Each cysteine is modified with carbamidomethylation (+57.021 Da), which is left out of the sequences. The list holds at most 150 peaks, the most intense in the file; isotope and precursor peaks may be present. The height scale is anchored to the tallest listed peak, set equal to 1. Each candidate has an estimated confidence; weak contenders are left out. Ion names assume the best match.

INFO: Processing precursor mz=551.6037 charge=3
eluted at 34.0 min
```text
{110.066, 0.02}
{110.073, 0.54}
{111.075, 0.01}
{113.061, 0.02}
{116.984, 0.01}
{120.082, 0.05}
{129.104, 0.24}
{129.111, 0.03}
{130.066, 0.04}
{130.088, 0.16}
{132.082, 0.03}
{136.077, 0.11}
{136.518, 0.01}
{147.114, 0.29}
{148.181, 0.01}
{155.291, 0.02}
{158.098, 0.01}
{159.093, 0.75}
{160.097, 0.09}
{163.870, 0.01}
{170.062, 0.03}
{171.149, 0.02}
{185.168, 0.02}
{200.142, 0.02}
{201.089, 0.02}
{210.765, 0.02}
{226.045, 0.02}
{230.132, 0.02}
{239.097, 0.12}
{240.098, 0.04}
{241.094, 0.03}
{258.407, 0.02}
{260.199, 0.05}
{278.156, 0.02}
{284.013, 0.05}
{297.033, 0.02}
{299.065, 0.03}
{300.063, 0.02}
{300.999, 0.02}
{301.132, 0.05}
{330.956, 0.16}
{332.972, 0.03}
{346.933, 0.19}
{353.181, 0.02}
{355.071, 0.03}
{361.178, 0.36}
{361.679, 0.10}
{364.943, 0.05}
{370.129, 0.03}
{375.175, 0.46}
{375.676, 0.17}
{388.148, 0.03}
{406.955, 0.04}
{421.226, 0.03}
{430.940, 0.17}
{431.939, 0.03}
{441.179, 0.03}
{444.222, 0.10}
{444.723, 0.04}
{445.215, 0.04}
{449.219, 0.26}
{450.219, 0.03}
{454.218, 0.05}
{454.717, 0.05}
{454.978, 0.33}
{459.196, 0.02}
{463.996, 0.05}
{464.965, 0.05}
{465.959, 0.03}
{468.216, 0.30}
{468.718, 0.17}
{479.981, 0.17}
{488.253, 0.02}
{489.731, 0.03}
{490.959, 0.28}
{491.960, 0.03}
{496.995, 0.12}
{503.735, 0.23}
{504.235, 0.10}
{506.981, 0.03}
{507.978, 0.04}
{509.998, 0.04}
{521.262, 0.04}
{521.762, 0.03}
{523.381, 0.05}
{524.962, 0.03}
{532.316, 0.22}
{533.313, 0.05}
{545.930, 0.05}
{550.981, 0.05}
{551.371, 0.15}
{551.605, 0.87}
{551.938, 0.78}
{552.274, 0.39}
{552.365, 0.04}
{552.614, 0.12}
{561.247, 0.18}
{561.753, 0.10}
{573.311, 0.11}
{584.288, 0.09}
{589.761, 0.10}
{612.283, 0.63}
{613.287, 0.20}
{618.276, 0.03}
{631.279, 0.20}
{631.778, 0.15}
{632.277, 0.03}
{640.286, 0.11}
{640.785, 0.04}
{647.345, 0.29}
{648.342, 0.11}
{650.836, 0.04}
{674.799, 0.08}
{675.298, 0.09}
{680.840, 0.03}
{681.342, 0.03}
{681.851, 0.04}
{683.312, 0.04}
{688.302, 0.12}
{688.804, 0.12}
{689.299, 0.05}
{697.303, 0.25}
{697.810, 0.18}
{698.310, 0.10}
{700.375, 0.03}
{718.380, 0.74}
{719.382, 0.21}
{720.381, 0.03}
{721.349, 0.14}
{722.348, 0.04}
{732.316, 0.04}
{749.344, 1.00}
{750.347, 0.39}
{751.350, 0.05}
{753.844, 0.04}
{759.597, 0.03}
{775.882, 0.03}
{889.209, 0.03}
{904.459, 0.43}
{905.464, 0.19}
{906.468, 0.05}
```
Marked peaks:
m/z 147.114: y1
m/z 260.199: y2
m/z 532.316: y5
m/z 647.345: y6
m/z 718.380: y7
m/z 904.459: y8
m/z 521.262: y9++
m/z 445.215: y11+++
m/z 449.219: b3
m/z 612.283: b4
m/z 749.344: b5
m/z 375.175: b5++
m/z 468.216: b6++
m/z 503.735: b7++
m/z 561.247: b8++
m/z 589.761: b9++
m/z 640.286: b10++
m/z 697.303: b11++
m/z 753.844: b12++
m/z 129.104: y1-H2O
m/z 130.088: y1-NH3
m/z 700.375: y7-H2O
m/z 444.222: y8-NH3++
m/z 732.316: b5-NH3
m/z 631.279: b10-H2O++
m/z 688.302: b11-H2O++
m/z 421.226: a3
m/z 584.288: a4
m/z 721.349: a5
m/z 545.930: p-NH3+++
m/z 551.605: p+++
m/z 301.132: internal YH
m/z 388.148: internal DGTN
m/z 110.073: immonium H
m/z 136.077: immonium Y
m/z 159.093: immonium W
m/z 111.075: immonium H isotope
m/z 160.097: immonium W isotope
m/z 375.676: b5++ isotope
m/z 444.723: y8-NH3++ isotope
m/z 450.219: b3 isotope
m/z 468.718: b6++ isotope
m/z 504.235: b7++ isotope
m/z 521.762: y9++ isotope
m/z 551.938: p+++ isotope
m/z 552.274: p+++ 2nd isotope
m/z 561.753: b8++ isotope
m/z 613.287: b4 isotope
m/z 631.778: b10-H2O++ isotope
m/z 632.277: b10-H2O++ 2nd isotope
m/z 640.785: b10++ isotope
m/z 688.804: b11-H2O++ isotope
m/z 697.810: b11++ isotope
m/z 698.310: b11++ 2nd isotope
m/z 719.382: y7 isotope
m/z 720.381: y7 2nd isotope
m/z 722.348: a5 isotope
m/z 750.347: b5 isotope
m/z 751.350: b5 2nd isotope
m/z 905.464: y8 isotope
m/z 906.468: y8 2nd isotope
Likeliest peptide: RYEYHWADGTNIK
Confidence: 0.99
Modifications: none
Formula: C75H105N21O22
Calculated mass: 1651.7743 Da
Share of listed intensity explained: 74%
Bonds covered: 11 of 12
Protein match: MOB kinase activator 1A (MOB1A, Q9H8S9)
Species: Homo sapiens
Observed mass: 1651.789 Da

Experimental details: Material from Homo sapiens was analysed. Fragmentation = HCD.